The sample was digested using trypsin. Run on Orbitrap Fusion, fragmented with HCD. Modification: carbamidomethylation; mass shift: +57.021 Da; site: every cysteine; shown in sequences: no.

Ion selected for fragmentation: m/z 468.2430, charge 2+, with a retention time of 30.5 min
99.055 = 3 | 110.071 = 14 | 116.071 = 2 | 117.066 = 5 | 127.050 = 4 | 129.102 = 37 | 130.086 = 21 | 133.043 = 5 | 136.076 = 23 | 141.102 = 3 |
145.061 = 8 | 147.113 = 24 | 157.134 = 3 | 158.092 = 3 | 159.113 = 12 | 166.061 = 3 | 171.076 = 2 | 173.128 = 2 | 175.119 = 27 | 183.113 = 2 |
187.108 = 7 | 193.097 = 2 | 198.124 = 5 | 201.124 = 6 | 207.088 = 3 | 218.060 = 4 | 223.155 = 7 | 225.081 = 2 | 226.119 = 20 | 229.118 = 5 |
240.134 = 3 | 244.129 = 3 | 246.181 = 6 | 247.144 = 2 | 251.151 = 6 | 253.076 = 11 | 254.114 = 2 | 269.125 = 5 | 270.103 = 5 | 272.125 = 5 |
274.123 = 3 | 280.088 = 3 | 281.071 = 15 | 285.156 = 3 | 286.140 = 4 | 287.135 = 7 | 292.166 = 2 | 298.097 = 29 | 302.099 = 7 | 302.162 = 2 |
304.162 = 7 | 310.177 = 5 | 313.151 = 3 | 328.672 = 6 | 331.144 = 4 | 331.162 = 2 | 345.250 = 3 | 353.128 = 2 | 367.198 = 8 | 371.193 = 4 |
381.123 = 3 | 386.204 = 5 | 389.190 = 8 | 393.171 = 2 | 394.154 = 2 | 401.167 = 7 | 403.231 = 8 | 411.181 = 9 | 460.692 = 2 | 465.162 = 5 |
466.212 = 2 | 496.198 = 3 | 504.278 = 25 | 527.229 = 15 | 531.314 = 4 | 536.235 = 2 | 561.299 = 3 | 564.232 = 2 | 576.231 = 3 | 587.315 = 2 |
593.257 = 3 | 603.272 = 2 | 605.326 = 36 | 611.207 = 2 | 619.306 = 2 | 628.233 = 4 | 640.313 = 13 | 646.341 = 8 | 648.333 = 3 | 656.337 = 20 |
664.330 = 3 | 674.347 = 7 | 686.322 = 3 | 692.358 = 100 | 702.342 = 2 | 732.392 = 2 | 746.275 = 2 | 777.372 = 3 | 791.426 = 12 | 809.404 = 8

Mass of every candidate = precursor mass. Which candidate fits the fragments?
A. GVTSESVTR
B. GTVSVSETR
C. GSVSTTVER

C. Matched b and y ions stand at 1 for A, 1 for B and 10 for C.

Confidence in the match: 99%
Fragment annotation: y1 175.119 | y2 304.162 | y3 403.231 | y4 504.278 | y5 605.326 | y6 692.358 | y7 791.426 | b2 145.061 | b3 244.129 | b4 331.162 | y1-NH3 158.092 | y2-NH3 287.135 | y3-NH3 386.204 | y5-H2O 587.315 | y6-H2O 674.347 | b2-H2O 127.050 | b3-H2O 226.119 | b4-H2O 313.151 | a2 117.066